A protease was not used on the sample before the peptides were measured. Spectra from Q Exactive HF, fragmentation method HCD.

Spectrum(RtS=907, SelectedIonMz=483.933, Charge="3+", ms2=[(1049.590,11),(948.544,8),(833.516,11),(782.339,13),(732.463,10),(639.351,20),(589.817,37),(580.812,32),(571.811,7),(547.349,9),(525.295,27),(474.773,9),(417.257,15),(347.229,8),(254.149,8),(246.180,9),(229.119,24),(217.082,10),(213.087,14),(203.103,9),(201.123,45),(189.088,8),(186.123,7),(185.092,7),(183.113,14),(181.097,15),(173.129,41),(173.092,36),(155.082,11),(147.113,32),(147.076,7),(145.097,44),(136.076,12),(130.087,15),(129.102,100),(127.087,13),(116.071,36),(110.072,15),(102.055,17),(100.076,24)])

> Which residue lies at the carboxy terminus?
Lysine, i.e. K.

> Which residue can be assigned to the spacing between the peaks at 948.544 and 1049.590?
Gap of 101.046 observed, consistent with residue mass 101.048 for threonine (T).

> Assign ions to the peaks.
y1 (147.113), y2 (246.180), y3 (347.229), y5 (547.349), y7 (732.463), y8 (833.516), y8 2+ (417.257), y9 (948.544), y9 2+ (474.773), y10 (1049.590), y10 2+ (525.295), y11 2+ (589.817), y12 2+ (639.351), b2 (173.092), y1-H2O (129.102), y1-NH3 (130.087), y11-H2O 2+ (580.812), b2-H2O (155.082), b3-H2O (254.149), a2 (145.097), internal TV-CO (173.129), internal TV-H2O (183.113), internal GK (186.123), internal TD-CO (189.088), internal TV (201.123), internal TD (217.082), internal VE (229.119), E immonium (102.055)

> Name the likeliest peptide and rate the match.
ATVETDTGKTVTVK 99%